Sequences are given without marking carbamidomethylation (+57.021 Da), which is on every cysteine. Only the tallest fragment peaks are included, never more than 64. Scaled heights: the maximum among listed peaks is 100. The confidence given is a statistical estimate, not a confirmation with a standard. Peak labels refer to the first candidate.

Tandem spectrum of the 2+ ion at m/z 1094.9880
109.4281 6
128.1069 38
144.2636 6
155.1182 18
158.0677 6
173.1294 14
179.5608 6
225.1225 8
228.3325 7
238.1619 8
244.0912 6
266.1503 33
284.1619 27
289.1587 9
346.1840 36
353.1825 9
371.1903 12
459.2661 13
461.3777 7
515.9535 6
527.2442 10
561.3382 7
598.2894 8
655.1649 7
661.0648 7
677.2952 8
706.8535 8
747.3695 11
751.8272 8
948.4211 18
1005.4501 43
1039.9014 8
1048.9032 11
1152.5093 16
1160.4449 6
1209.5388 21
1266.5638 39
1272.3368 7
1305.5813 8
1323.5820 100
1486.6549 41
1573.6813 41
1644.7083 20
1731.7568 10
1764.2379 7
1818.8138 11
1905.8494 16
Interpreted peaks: 289.1587: y3 +GGR, 346.1840: y4 +G, 459.2661: y5 +L, 747.3695: y7 +CQ, 948.4211: y10 +GGS, 1005.4501: y11 +G, 1152.5093: y12 +F, 1209.5388: y13 +G, 1266.5638: y14 +G, 1323.5820: y15 +G, 1486.6549: y16 +Y, 1573.6813: y17 +S, 1644.7083: y18 +A, 1731.7568: y19 +S, 1818.8138: y20 +S, 1905.8494: y21 +S, 284.1619: b2 +[Acetyl]-LQ, 371.1903: b3 +S, 1305.5813: y15-H2O, 266.1503: b2-H2O, 353.1825: b3-H2O, 527.2442: b5-H2O, 598.2894: b6-H2O, 128.1069: a1
Peptide: [Acetyl]-LQSSSASYGGGFGGGSCQLGGGR - high
Elemental formula: C89H137N29O34S
Mass error: +0.5 ppm
Protein match: Keratin, type I cytoskeletal 13 (KRT13, P13646)
Organism: Homo sapiens
Measured neutral mass: 2187.961 Da
Residues the ladder does not order: L1-Q2, G14-S16, C17-Q18, G21-R23

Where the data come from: Material from Homo sapiens was analysed. Protein digestion was performed with trypsin. Fragment ions were generated by HCD.